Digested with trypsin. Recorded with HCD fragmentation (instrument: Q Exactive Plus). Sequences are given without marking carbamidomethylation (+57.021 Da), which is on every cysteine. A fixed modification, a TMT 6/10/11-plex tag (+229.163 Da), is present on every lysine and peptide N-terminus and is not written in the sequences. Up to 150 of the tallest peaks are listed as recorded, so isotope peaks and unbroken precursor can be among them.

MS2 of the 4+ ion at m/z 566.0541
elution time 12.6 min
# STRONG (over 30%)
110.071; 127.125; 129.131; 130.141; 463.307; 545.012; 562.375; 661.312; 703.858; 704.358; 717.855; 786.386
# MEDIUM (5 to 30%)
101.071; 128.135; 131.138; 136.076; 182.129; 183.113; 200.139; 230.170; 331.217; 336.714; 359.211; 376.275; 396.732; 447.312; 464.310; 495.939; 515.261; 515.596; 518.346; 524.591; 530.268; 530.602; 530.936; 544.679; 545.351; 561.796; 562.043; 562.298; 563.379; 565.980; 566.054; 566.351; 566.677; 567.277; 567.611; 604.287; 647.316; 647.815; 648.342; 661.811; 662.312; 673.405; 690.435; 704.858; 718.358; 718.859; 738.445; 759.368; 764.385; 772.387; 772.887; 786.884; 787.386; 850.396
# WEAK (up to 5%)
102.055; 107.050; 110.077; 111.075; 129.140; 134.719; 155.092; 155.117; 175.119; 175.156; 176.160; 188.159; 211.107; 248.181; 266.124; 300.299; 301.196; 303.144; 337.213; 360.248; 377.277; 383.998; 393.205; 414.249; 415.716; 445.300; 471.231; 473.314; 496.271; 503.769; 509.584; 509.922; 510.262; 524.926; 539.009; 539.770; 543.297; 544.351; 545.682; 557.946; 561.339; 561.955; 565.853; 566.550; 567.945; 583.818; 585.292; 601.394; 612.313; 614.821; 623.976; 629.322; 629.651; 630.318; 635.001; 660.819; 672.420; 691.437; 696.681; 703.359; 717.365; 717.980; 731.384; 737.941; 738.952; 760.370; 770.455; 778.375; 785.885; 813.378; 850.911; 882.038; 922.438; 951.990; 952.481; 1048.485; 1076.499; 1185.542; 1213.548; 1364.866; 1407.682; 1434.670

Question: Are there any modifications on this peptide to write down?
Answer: No reportable modification.

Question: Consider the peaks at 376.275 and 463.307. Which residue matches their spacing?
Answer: The match is serine (S): gap 87.032, residue mass 87.032.

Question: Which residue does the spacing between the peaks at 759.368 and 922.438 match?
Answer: Measured gap 163.070 versus residue mass 163.063: a match to tyrosine (Y).

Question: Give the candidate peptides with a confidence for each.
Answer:
  EPSSEYRENLHQVSK, near certain

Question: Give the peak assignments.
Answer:
101.071,Q immonium
102.055,E immonium
110.071,H immonium
111.075,H immonium isotope
127.125,reporter ion
128.135,reporter ion
129.131,reporter ion
129.140,reporter ion
130.141,reporter ion
131.138,reporter ion
136.076,Y immonium
230.170,intact tag
266.124,HQ internal
331.217,a1
336.714,y4-H2O(2+)
337.213,y4-H2O(2+) isotope
359.211,b1
376.275,y1
377.277,y1 isotope
414.249,y5(2+)
445.300,y2-H2O
463.307,y2
464.310,y2 isotope
524.591,b11(3+)
524.926,b11(3+) isotope
539.770,b7(2+)
543.297,b3
561.796,precursor-NH3(4+)
562.043,precursor-NH3(4+) isotope
562.298,precursor-NH3(4+) 2nd isotope
562.375,y3
563.379,y3 isotope
566.054,precursor(4+)
583.818,y8-NH3(2+)
604.287,b8(2+)
612.313,b4-H2O
635.001,y14(3+)
661.312,b9(2+)
661.811,b9(2+) isotope
662.312,b9(2+) 2nd isotope
672.420,y4-H2O
673.405,y4-NH3
690.435,y4
691.437,y4 isotope
717.855,b10(2+)
718.358,b10(2+) isotope
718.859,b10(2+) 2nd isotope
759.368,b5
760.370,b5 isotope
786.386,b11(2+)
786.884,b11(2+) isotope
787.386,b11(2+) 2nd isotope
922.438,b6
951.990,y14(2+)

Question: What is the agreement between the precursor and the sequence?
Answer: From the calculated m/z, 566.0536, an error of +0.9 ppm follows.